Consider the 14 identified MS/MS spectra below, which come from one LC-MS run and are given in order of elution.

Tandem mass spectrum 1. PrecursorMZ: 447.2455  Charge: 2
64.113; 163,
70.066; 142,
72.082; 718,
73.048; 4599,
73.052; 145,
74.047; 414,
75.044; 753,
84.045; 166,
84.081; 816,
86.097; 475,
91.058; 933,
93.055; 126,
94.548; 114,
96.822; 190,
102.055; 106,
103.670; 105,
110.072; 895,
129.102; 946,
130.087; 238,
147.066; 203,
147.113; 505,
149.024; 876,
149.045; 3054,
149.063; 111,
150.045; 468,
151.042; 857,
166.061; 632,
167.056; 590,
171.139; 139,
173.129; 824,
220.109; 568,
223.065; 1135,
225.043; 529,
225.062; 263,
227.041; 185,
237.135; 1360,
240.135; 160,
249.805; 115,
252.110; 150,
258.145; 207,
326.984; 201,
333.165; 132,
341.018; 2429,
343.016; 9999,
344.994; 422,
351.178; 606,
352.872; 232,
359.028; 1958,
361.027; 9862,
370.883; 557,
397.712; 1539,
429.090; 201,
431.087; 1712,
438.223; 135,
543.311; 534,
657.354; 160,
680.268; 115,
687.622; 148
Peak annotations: 70.066 immonium P | 72.082 immonium V | 84.045 immonium E-H2O | 84.081 immonium K-NH3 | 102.055 immonium E | 110.072 immonium H | 129.102 y1-H2O | 130.087 y1-NH3 | 147.113 y1 | 237.135 b2 | 258.145 y2-H2O | 333.165 b3-H2O | 351.178 b3 | 397.712 y7^2 | 543.311 y5 | 657.354 y6
Candidates, best first:
1) VHNPAVEK 90%
Chemical formula: C39H64N12O12; Protein: 5-methyltetrahydropteroyltriglutamate--homocysteine methyltransferase (metE, Q8X8L5)

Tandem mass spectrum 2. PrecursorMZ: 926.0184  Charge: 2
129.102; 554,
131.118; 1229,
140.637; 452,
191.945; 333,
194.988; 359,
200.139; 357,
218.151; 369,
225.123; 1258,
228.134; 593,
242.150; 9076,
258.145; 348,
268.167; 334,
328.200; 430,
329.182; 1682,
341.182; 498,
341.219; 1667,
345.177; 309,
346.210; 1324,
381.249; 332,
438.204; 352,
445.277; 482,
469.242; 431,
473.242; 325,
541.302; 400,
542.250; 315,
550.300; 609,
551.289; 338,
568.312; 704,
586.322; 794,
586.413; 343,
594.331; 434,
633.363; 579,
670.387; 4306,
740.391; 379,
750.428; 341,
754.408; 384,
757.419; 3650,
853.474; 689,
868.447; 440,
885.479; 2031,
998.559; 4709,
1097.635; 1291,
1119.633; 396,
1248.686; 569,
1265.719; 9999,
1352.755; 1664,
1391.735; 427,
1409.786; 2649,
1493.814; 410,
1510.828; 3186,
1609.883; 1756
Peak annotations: 129.102 y1-H2O | 200.139 y2-H2O | 218.151 y2 | 225.123 b2-NH3 | 228.134 internal QV | 242.150 b2 | 258.145 internal VTG | 268.167 internal PAV | 328.200 y3-H2O | 329.182 y3-NH3 | 341.219 b3 | 345.177 internal VTGS | 346.210 y3 | 381.249 internal PAVL | 445.277 y4 | 568.312 b6-H2O | 586.322 b6 | 633.363 y12^2 | 670.387 y6 | 740.391 y7-NH3 | 754.408 b8 | 757.419 y7 | 853.474 b9 | 868.447 y8-NH3 | 885.479 y8 | 998.559 y9 | 1097.635 y10 | 1248.686 y12-NH3 | 1265.719 y12 | 1352.755 y13 | 1409.786 y14 | 1493.814 y15-NH3 | 1510.828 y15 | 1609.883 y16
Candidates, best first:
1) IQVTGSPAVLQSPQVQAK 99%
Chemical formula: C81H139N23O26; Protein: High frequency lysogenization protein HflD (hflD, Q8X736)

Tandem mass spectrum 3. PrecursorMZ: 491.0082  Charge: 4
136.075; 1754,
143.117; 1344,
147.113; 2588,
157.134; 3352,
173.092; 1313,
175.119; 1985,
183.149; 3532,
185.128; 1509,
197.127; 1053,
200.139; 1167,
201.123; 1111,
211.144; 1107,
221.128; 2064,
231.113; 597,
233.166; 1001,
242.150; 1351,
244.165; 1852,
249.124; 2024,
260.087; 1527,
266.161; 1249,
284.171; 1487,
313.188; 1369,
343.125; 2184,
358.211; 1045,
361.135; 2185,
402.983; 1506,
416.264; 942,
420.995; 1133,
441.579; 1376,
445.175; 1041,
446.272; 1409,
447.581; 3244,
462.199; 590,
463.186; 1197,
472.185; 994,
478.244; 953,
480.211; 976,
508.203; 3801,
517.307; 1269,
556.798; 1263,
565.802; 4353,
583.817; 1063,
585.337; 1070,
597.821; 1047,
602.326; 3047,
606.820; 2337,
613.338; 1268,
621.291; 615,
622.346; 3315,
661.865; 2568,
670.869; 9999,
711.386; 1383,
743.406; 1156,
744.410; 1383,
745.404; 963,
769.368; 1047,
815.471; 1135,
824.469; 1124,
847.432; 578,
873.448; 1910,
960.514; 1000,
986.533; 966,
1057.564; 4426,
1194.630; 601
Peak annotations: 136.075 immonium Y | 147.113 y1 | 260.087 b3 | 266.161 y2-H2O | 284.171 y2 | 343.125 b4-H2O | 361.135 b4 | 447.581 y11^3 | 480.211 a5 | 508.203 b5 | 556.798 y9-H2O^2 | 565.802 y9^2 | 613.338 y10-H2O^2 | 621.291 b6 | 622.346 y10^2 | 661.865 y11-H2O^2 | 670.869 y11^2
Candidates, best first:
1) SGDTFIPLYDRVEIAHK 99%
Chemical formula: C89H137N23O27; Protein: N-acetylmuramoyl-L-alanine amidase AmiA (amiA, P36548)
Probable co-eluting peptide: ALQLGIEASNINPK (3+), giving 185.128 b2 | 244.165 y2 | 313.188 b3 | 358.211 y3 | 585.337 y5 | 743.406 y7

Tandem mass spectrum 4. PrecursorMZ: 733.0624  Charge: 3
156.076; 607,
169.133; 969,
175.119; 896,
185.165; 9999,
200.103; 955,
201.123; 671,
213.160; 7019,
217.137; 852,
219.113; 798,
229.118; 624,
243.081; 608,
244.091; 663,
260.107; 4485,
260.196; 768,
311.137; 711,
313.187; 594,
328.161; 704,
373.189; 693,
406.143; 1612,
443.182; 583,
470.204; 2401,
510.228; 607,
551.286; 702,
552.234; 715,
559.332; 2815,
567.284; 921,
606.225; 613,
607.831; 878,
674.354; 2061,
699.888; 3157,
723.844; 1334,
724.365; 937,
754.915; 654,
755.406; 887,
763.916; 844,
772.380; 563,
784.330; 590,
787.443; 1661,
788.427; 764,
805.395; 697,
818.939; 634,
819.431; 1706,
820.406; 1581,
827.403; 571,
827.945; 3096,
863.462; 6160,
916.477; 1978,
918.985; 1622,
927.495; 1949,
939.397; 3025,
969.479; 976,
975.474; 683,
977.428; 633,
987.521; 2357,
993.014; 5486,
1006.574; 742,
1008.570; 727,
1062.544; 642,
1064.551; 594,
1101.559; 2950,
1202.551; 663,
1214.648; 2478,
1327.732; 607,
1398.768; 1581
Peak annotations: 185.165 a2 | 200.103 internal QA | 201.123 internal ID-CO | 213.160 b2 | 229.118 internal ID | 244.091 internal DQ | 260.107 internal MQ | 313.187 internal QAL | 328.161 internal QAQ | 373.189 internal LMQ | 551.286 y9^2 | 559.332 y4 | 607.831 y10^2 | 674.354 y5 | 699.888 y12^2 | 754.915 y13-H2O^2 | 755.406 y13-NH3^2 | 763.916 y13^2 | 787.443 y6 | 818.939 y14-H2O^2 | 819.431 y14-NH3^2 | 827.945 y14^2 | 863.462 y15^2 | 916.477 y7 | 918.985 y16-NH3^2 | 927.495 y16^2 | 987.521 y8 | 993.014 y17^2 | 1101.559 y9 | 1214.648 y10 | 1327.732 y11 | 1398.768 y12
Candidates, best first:
1) VLMQAQQALLNAEIDQQRK 99%
Chemical formula: C93H161N29O30S; Protein: Mechanosensitive channel MscK (mscK, P77338)

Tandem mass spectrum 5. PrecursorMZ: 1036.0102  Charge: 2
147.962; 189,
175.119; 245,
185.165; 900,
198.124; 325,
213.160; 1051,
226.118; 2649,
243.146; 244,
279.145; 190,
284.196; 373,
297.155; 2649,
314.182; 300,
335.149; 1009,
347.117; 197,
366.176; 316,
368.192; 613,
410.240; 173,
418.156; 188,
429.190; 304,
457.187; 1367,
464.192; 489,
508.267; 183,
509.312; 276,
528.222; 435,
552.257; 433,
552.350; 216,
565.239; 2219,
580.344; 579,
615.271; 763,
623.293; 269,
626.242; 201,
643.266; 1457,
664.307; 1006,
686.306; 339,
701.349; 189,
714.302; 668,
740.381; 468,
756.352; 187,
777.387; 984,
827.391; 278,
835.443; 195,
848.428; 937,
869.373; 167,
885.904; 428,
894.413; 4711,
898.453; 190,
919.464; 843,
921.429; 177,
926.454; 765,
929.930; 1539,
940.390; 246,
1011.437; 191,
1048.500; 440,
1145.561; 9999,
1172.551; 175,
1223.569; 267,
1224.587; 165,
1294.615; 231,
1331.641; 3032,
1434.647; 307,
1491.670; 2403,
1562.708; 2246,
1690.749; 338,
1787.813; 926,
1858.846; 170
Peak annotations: 175.119 y1 | 185.165 a2 | 198.124 internal PQ-CO | 213.160 b2 | 226.118 internal PQ | 284.196 b3 | 297.155 internal APQ | 335.149 y2 | 347.117 internal C[Carbamidomethyl]W | 368.192 internal APQA | 418.156 internal AC[Carbamidomethyl]W | 457.187 internal PQAC[Carbamidomethyl] | 464.192 y3 | 509.312 b5 | 552.350 a6 | 565.239 y4 | 580.344 b6 | 643.266 internal PQAC[Carbamidomethyl]W | 664.307 y5 | 740.381 b7 | 777.387 y6 | 848.428 y7 | 885.904 y15-NH3^2 | 894.413 y15^2 | 898.453 a8 | 919.464 y8 | 926.454 b8 | 929.930 y16^2 | 1048.500 y9 | 1145.561 y10 | 1294.615 b12 | 1331.641 y11 | 1491.670 y12 | 1562.708 y13 | 1787.813 y15 | 1858.846 y16
Candidates, best first:
1) LVAPQAC[Carbamidomethyl]WPEAALVTEC[Carbamidomethyl]R 99%
Chemical formula: C90H143N25O27S2; Protein: Ornithine carbamoyltransferase (argI, Q8XCB8)

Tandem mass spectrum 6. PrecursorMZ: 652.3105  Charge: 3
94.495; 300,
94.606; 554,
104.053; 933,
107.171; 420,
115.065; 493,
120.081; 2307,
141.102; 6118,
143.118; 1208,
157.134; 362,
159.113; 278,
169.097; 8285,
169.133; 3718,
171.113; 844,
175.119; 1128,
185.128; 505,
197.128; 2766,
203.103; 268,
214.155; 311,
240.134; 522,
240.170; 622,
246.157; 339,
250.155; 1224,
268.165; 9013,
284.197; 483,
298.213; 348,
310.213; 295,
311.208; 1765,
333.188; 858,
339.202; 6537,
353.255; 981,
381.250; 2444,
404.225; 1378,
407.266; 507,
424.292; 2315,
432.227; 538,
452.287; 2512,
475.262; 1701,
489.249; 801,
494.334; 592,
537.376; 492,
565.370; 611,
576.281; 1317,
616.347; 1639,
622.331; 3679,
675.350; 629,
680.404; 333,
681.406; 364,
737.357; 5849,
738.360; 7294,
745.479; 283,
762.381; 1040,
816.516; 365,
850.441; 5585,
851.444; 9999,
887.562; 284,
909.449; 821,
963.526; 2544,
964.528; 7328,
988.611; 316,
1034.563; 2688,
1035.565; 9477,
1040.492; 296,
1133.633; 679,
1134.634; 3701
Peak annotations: 104.053 immonium M | 120.081 immonium F | 143.118 a2 | 171.113 b2 | 240.134 b3-H2O | 432.227 y4 | 489.249 y5 | 576.281 y6 | 675.350 y7 | 762.381 y8 | 909.449 y9 | 1040.492 y10
Candidates, best first:
1) GISNLNNMAMFSVSGPGMK 90%
Chemical formula: C82H135N23O26S3; Protein: Bifunctional aspartokinase/homoserine dehydrogenase 1 (thrA, P00561)
Probable co-eluting peptide: APVALLDFAASAR (2+), giving 169.097 b2 | 175.119 y1 | 246.157 y2 | 268.165 b3 | 333.188 y3 | 339.202 b4 | 404.225 y4 | 452.287 b5 | 475.262 y5 | 565.370 b6 | 622.331 y6 | 737.357 y7 | 850.441 y8 | 963.526 y9 | 1034.563 y10 | 1133.633 y11

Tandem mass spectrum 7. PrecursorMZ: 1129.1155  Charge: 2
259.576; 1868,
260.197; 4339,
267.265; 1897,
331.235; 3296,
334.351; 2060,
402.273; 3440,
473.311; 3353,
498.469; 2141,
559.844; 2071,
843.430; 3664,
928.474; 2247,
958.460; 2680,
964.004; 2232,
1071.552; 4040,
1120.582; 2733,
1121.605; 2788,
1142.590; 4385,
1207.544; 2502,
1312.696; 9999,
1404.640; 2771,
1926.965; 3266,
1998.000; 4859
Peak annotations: 260.197 y2 | 331.235 y3 | 402.273 y4 | 473.311 y5 | 843.430 b17^2 | 928.474 b19^2 | 958.460 b8 | 964.004 b20^2 | 1071.552 b9 | 1142.590 b10 | 1312.696 b12
Candidates, best first:
1) RLMEEEGILAGISSGAAVAAALK 90%
Chemical formula: C97H169N27O32S; Protein: Cysteine synthase A (cysK, P0ABK6)

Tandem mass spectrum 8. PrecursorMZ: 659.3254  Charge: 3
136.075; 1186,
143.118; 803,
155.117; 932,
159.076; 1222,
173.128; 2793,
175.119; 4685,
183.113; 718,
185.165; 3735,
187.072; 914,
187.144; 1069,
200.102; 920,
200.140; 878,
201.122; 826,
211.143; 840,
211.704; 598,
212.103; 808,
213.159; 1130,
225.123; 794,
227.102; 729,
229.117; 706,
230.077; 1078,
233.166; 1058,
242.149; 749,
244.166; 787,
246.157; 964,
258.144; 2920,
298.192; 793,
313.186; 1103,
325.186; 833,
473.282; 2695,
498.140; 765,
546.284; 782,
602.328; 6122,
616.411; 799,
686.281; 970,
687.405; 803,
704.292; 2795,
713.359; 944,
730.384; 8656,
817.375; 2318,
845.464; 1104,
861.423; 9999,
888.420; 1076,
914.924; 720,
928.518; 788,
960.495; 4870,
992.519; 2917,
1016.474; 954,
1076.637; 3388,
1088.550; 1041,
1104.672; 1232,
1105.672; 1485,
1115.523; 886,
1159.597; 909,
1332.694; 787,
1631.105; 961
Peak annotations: 159.076 b2 | 175.119 y1 | 187.072 internal AD | 200.102 internal AQ | 246.157 y2 | 258.144 b3 | 313.186 internal IAQ | 473.282 y4 | 602.328 y5 | 686.281 b7-H2O | 704.292 b7 | 713.359 y6-NH3 | 730.384 y6 | 817.375 b8 | 861.423 y7 | 888.420 b9 | 960.495 y8 | 1016.474 b10 | 1088.550 y9 | 1159.597 y10
Candidates, best first:
1) TGVMADEIAQVMQENLAR 99%
Chemical formula: C81H138N24O29S2; Protein: Zinc transport protein ZntB (zntB, P64425)

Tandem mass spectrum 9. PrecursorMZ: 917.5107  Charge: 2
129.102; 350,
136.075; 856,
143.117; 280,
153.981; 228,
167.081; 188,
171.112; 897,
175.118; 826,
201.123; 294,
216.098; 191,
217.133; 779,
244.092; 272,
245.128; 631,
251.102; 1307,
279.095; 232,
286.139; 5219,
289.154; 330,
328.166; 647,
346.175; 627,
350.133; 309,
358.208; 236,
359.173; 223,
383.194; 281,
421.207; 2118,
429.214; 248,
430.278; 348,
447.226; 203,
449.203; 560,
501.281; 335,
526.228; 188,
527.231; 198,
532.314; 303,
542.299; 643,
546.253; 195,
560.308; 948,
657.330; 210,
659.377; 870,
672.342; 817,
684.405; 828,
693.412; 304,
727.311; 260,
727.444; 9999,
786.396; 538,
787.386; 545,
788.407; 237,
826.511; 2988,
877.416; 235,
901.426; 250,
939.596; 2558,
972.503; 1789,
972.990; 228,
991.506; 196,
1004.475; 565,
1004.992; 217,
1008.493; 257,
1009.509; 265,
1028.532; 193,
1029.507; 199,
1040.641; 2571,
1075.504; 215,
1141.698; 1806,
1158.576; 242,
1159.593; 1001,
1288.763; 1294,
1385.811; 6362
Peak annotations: 136.075 immonium Y | 143.117 a2 | 171.112 b2 | 175.118 y1 | 201.123 internal SL | 217.133 internal PF-CO | 245.128 internal PF | 251.102 internal DY-CO | 279.095 internal DY | 286.139 b3 | 328.166 internal PFT-H2O | 346.175 internal PFT | 350.133 internal ADY | 421.207 a4 | 430.278 y4 | 449.203 b4 | 546.253 b5 | 560.308 internal PFTTL | 659.377 internal PFTTLV | 684.405 y13-H2O^2 | 693.412 y13^2 | 727.444 y7 | 826.511 y8 | 877.416 b8-H2O | 939.596 y9 | 1008.493 b9 | 1040.641 y10 | 1141.698 y11 | 1288.763 y12 | 1385.811 y13
Candidates, best first:
1) VADYPFTTLVPSLGVVR 99%
Chemical formula: C86H136N20O24; Protein: GTPase Obg (obg, Q8X9K7)

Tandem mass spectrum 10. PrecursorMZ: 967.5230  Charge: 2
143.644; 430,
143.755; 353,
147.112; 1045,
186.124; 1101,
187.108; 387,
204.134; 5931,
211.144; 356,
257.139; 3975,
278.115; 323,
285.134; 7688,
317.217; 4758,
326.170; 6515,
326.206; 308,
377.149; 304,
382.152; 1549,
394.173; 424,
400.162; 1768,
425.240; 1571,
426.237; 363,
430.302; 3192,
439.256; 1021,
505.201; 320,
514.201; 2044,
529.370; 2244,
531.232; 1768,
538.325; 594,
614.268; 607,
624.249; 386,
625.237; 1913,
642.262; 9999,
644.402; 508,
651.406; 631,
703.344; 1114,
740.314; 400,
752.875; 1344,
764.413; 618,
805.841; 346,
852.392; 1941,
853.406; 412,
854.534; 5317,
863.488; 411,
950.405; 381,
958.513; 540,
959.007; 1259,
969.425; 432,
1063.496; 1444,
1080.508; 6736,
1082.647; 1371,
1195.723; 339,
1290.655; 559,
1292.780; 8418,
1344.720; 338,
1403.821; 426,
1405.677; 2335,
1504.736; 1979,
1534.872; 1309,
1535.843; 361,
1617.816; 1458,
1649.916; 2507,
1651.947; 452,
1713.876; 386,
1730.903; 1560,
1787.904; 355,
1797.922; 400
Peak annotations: 147.112 y1 | 186.124 y2-H2O | 187.108 y2-NH3 | 204.134 y2 | 211.144 internal PI | 257.139 a2 | 285.134 b2 | 317.217 y3 | 326.170 internal PID | 382.152 b3-H2O | 400.162 b3 | 425.240 internal PLDV | 430.302 y4 | 439.256 internal PIDL | 505.201 internal FDNQ | 514.201 b4 | 529.370 y5 | 538.325 internal PLDVL | 614.268 a5 | 624.249 b5-H2O | 625.237 b5-NH3 | 642.262 b5 | 644.402 y6 | 651.406 internal PLDVLL | 703.344 b12^2 | 752.875 b13^2 | 852.392 b7 | 854.534 y8 | 950.405 b8-NH3 | 958.513 p-H2O^2 | 959.007 p-NH3^2 | 1063.496 b9-NH3 | 1080.508 b9 | 1082.647 y10 | 1195.723 y11 | 1290.655 b11 | 1292.780 y12 | 1403.821 y13-NH3 | 1405.677 b12 | 1504.736 b13 | 1534.872 y14 | 1617.816 b14 | 1649.916 y15 | 1713.876 b15-NH3 | 1730.903 b15 | 1787.904 b16
Candidates, best first:
1) HFDNQPIDLPLDVLLGK 99%
Chemical formula: C89H140N22O26; Protein: Phosphoribosylformylglycinamidine synthase (purL, Q8XA46)

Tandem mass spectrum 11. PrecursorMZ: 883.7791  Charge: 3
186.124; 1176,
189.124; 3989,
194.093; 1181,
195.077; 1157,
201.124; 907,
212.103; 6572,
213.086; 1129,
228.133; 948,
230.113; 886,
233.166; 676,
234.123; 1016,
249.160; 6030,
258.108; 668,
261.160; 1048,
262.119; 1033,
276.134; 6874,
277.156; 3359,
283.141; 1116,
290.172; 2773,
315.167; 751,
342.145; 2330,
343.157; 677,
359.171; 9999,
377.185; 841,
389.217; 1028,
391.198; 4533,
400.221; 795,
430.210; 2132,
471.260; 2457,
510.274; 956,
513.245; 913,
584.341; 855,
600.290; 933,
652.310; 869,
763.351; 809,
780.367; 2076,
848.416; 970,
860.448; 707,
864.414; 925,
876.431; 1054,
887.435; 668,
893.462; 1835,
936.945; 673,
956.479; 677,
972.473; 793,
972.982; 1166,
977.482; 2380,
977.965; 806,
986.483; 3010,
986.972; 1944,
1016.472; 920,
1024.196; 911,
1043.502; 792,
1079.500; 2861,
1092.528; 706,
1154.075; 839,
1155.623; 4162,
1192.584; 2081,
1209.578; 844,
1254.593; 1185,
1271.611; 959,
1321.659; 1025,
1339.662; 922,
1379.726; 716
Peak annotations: 189.124 y2 | 249.160 a2 | 277.156 b2 | 290.172 y3 | 315.167 internal KAD | 359.171 internal FQT-H2O | 377.185 internal FQT | 389.217 internal IFQ | 391.198 b3 | 400.221 y4-H2O | 652.310 b5 | 763.351 b6-NH3 | 780.367 b6 | 876.431 b7-NH3 | 893.462 b7 | 936.945 b16^2 | 977.482 b17-H2O^2 | 977.965 b17-NH3^2 | 986.483 b17^2 | 1254.593 b10-NH3 | 1271.611 b10
Candidates, best first:
1) YLNFNQLSQYTEKADGVIFQTAV 90%
Chemical formula: C121H181N29O38; Protein: Aconitate hydratase B (acnB, P36683)

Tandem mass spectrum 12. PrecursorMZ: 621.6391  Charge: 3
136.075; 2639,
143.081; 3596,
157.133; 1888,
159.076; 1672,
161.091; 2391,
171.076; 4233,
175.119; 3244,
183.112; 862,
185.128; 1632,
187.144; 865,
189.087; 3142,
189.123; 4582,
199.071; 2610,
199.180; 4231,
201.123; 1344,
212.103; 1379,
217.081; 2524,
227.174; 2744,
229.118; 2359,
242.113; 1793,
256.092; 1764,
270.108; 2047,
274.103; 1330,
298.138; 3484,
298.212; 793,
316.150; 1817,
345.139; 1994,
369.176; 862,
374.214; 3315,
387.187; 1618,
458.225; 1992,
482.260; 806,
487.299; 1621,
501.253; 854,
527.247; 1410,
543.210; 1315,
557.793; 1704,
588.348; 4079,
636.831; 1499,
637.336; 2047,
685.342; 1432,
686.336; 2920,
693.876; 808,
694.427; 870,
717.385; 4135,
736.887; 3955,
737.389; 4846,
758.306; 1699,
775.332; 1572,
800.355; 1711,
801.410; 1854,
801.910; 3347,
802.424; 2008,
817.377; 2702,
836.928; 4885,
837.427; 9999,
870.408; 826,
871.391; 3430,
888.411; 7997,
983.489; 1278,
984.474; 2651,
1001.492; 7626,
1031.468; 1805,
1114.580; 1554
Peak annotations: 189.123 y2 | 199.180 a2 | 227.174 b2 | 256.092 internal DSA-H2O | 274.103 internal DSA | 298.138 internal LDS-H2O | 298.212 internal ALL | 316.150 internal LDS | 345.139 internal DSAA | 387.187 y4-H2O | 458.225 y5-H2O | 686.336 b6 | 800.355 b7-NH3 | 817.377 b7 | 870.408 b8-H2O | 871.391 b8-NH3 | 888.411 b8 | 983.489 b9-H2O | 984.474 b9-NH3 | 1001.492 b9 | 1114.580 b10
Candidates, best first:
1) LLNSEEMALLDSAASEVA 90%
Chemical formula: C78H131N19O31S; Protein: Chemotaxis protein CheW (cheW, P0A966)

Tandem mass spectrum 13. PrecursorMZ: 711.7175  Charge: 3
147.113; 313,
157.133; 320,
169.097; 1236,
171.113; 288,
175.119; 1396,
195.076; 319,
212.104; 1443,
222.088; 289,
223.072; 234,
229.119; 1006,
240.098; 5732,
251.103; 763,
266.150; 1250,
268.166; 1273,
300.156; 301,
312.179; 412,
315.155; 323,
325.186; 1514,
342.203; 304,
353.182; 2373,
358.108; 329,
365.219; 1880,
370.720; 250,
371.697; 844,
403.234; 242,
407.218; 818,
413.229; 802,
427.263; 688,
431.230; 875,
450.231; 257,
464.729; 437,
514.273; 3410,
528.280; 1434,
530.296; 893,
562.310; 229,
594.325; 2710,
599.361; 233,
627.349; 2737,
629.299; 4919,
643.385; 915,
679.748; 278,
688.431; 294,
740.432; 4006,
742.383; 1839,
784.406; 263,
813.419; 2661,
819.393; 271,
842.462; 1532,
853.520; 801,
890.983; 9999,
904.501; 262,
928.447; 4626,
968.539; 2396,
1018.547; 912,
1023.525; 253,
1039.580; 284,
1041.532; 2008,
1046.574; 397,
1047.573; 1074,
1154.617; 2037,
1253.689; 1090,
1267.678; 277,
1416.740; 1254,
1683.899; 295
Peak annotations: 169.097 internal PA | 171.113 internal AV | 175.119 y1 | 212.104 a2 | 222.088 b2-H2O | 223.072 b2-NH3 | 229.119 internal ID | 240.098 b2 | 266.150 internal PPA | 268.166 internal PAV | 300.156 internal IDA | 312.179 y2 | 315.155 y5^2 | 325.186 a3 | 342.203 internal LID | 353.182 b3 | 365.219 internal PPAV | 371.697 y6^2 | 407.218 y7^2 | 413.229 y3 | 431.230 internal PAVY | 450.231 b4 | 464.729 y8^2 | 514.273 y4 | 528.280 internal PPAVY | 530.296 internal PAVYV | 594.325 y16^3 | 627.349 y11^2 | 629.299 y5 | 643.385 internal PAVYVL | 742.383 y6 | 813.419 y7 | 842.462 y15^2 | 890.983 y16^2 | 928.447 y8 | 1023.525 y9-H2O | 1041.532 y9 | 1154.617 y10 | 1253.689 y11 | 1416.740 y12 | 1683.899 y15
Candidates, best first:
1) [Gln->pyro-Glu]-QQLPPAVYVLIDAIDTTHR 99%
Chemical formula: C97H153N25O29; Protein: Iron(III) enterobactin esterase (fes, P13039)

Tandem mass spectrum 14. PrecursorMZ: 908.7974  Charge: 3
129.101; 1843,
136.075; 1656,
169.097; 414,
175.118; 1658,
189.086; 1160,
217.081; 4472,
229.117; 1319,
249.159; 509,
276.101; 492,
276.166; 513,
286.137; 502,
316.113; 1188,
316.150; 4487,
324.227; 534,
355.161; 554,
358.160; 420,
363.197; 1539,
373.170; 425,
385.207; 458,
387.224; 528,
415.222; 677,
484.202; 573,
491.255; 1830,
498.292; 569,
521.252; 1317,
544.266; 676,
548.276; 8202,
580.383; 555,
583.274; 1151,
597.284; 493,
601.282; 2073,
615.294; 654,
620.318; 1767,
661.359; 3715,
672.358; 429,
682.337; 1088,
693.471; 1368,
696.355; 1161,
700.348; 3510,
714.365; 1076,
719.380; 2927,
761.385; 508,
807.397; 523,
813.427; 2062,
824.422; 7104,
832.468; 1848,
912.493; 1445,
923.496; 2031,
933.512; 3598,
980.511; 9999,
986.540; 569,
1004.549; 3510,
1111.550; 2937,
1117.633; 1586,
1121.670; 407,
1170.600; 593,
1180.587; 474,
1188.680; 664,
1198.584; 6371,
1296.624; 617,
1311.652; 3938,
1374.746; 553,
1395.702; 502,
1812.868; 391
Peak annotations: 136.075 immonium Y | 175.118 y1 | 189.086 a2 | 217.081 b2 | 229.117 internal EV | 276.101 internal SMG | 276.166 y2 | 286.137 internal VEG | 316.113 internal EEG | 316.150 b3 | 358.160 internal VEE | 363.197 y3 | 373.170 internal EGSV | 385.207 internal VVEG | 387.224 a4 | 415.222 b4 | 491.255 y4 | 544.266 b5 | 548.276 y5 | 583.274 b6-H2O | 601.282 b6 | 661.359 y6 | 672.358 a7 | 682.337 b7-H2O | 700.348 b7 | 807.397 y7-NH3 | 813.427 b8 | 824.422 y7 | 912.493 b9 | 923.496 y8 | 980.511 y9 | 1111.550 y10 | 1198.584 y11 | 1296.624 b13-H2O | 1311.652 y12 | 1395.702 b14-H2O | 1812.868 y17
Candidates, best first:
1) SEVVEGVIVEEGSVISMGVYIGQSTR 99%
Chemical formula: C117H194N30O42S; Protein: 2,3,4,5-tetrahydropyridine-2,6-dicarboxylate N-succinyltransferase (dapD, Q8X8Y7)

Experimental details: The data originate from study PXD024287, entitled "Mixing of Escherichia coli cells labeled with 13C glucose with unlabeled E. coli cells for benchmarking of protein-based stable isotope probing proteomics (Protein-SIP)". The sample was taken from Escherichia coli. Conditions of this sample: strain: K-12; material: cell pellet; medium: M9 minimal medium with glucose. The protease used was trypsin. The fragmentation method was HCD, and the measurements were made on Q Exactive Plus.